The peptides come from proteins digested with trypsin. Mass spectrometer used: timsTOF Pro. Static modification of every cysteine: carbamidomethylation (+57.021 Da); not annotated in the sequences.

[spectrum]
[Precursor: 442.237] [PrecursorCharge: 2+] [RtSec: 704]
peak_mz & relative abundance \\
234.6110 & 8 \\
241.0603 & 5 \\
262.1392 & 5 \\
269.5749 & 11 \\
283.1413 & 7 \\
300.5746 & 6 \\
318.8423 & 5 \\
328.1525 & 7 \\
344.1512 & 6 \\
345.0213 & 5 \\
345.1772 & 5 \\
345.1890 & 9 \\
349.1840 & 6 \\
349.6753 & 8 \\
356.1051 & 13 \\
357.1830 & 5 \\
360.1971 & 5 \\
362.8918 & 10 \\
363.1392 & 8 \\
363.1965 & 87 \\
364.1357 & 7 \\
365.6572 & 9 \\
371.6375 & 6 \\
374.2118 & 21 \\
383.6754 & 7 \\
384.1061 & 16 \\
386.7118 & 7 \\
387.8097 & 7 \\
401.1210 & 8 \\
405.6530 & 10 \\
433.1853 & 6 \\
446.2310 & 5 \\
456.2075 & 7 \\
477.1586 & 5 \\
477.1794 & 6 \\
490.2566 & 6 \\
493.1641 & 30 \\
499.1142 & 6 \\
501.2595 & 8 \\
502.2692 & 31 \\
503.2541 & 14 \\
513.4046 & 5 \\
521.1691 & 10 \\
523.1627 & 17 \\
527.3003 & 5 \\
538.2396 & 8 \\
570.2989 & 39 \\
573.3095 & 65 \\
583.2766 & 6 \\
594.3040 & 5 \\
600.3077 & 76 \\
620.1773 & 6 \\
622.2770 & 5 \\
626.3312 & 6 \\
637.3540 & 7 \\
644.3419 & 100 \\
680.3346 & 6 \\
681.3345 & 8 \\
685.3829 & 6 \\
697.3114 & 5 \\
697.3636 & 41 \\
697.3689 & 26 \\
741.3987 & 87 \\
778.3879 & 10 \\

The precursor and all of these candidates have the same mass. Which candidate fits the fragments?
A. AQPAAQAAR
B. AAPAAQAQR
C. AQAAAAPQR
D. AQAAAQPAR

Candidate B. For the b and y ions, the match counts are 0 for A, 5 for B, 0 for C and 0 for D.

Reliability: confident, 99%
Assignments:
644.3419	y6
741.3987	y7
573.3095	y5
502.2692	y4
374.2118	y3
357.1830	y3-NH3